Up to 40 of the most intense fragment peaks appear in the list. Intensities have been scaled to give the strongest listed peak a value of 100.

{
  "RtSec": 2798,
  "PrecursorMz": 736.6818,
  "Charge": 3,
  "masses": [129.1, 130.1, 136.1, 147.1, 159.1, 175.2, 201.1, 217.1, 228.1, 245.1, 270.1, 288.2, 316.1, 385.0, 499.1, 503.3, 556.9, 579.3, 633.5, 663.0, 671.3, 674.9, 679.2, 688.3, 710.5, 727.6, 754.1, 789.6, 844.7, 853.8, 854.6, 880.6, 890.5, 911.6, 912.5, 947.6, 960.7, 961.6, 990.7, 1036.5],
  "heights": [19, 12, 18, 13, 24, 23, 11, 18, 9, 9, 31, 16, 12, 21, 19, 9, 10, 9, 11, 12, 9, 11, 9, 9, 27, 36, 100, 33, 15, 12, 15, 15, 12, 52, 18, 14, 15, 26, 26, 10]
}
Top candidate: SSLVDEAPEDEEFEQKISR
Estimated confidence: near certain
Modifications: none | Mass error: +0.3 ppm | Intensity explained: 43% | Bonds covered: 5 of 18 | Protein: Pericentriolar material 1 protein (Pcm1, Q9R0L6) | Neutral mass: 2207.024 Da
Assignments: a2+ 147.1, y1+ or b2+ 175.2, y2-NH3+ 245.1, b3-H2O+ 270.1, b3+ 288.2, y5++ or b6++ 316.1, y4+ 503.3, y12++ 754.1, y13++ or b14++ 789.6, y14++ or b15++ 853.8, y7-NH3+ 890.5, y15++ 911.6, y8+ 1036.5

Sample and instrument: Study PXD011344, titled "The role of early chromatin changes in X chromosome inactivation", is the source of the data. The sample was taken from Mus musculus. Sample details: strain: TX1072 female embryonic stem cell line or derived clone; material: embryonic stem cell nuclear extract; extract: anti-FLAG immunoprecipitation, on-bead digest. The enzyme used for digestion was trypsin. The peptide ions were fragmented by HCD; the mass spectrometer was Orbitrap Fusion. Expect fragment mass errors of up to 0.5 m/z.